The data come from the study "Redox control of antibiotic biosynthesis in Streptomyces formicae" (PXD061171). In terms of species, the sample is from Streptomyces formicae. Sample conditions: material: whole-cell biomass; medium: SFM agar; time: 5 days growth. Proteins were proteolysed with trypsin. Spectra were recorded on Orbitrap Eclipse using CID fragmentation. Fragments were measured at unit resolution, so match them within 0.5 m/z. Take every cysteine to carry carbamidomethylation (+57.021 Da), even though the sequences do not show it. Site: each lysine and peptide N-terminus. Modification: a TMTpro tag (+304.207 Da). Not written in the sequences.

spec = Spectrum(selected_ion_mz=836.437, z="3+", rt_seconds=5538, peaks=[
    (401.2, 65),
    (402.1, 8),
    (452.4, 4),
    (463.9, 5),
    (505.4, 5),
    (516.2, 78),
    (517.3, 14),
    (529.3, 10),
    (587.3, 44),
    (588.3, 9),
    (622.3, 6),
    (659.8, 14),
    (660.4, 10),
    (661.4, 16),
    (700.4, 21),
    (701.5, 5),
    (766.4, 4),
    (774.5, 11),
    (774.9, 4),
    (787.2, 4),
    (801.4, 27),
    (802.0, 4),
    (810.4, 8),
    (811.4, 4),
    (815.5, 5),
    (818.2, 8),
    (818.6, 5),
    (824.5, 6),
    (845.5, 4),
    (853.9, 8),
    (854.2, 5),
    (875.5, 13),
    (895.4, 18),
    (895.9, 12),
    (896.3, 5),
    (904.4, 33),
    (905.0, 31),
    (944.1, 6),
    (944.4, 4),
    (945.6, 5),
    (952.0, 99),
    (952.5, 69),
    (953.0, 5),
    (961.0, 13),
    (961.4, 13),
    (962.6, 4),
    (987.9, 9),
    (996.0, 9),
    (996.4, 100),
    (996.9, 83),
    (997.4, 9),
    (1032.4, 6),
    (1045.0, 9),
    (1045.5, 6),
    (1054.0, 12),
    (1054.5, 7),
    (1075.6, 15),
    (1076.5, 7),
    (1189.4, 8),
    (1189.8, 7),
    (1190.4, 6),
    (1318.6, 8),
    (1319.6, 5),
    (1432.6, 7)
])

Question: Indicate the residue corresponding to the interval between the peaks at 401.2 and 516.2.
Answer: Gap: 115.0 | Match: aspartate (D) | Residue mass: 115.0

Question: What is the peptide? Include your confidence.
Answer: SLGVLTSLNECDLTLADPER, 99%

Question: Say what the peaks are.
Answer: 996.4 (b16(2+)), 952.0 (b15-H2O(2+)), 516.2 (y4), 401.2 (y3), 587.3 (y5), 904.4 (b14(2+)), 801.4 (y7), 700.4 (y6), 895.4 (b14-H2O(2+)), 661.4 (b4), 1075.6 (b8), 517.3 (y4 M+1), 659.8 (y11(2+) or b10(2+)), 961.4 (b15(2+)), 875.5 (b6), 1054.0 (b17(2+)), 774.5 (b5), 588.3 (y5 M+1), 1045.0 (b17-H2O(2+)), 853.9 (b13(2+)), 1189.4 (y10), 402.1 (y3 M+1), 1318.6 (y11), 1076.5 (b8 M+1), 1189.8 (b9), 1432.6 (y12), 701.5 (y6 M+1), 1319.6 (y11 M+1), 505.4 (b2), 962.6 (b7)